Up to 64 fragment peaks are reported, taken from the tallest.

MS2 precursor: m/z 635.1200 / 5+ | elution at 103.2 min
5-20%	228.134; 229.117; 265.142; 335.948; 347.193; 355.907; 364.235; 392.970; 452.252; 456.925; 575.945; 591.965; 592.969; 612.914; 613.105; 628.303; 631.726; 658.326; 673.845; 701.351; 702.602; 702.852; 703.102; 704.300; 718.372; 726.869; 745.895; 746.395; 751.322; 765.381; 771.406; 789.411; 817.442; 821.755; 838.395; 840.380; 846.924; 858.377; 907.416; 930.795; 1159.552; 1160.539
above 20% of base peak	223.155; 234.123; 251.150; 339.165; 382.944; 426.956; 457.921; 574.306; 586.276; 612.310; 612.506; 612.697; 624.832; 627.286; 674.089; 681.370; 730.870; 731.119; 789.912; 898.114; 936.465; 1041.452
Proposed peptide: LHIDTEN(deam)LREEKDSEITSTRDELLSAR, probability 0.80 or LHIDTENLREEKDSEITSTRDELLSAR selected as M+1, probability 0.05
The 1 Da shift has two readings: isotope or deamidation.
Interpreted peaks under the best match: 223.16: a_2 | 251.15: b_2 | 364.24: b_3 | 574.31: y_10^2 | 612.51: y_26^5 | 624.83: y_11^2 | 681.37: y_12^2 | 745.90: y_13^2 | 746.40: y_13^2 iso1 | 789.41: y_14^2 | 789.91: y_14^2 iso1 | 821.76: y_21^3 | 846.92: y_15^2

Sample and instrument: The biological material was derived from Homo sapiens. Sequential extraction of vein tissue: 0.5 M NaCl, 0.08% SDS, 4 M guanidine hydrochloride; in-solution tryptic digest; nanoLC-MS/MS on Q Exactive Plus, data-dependent acquisition. The sample: material: saphenous vein tissue; clinical group: varicose vein; extract: 4 M guanidine hydrochloride extract. Proteins were digested with trypsin. Precursor fragmentation: HCD.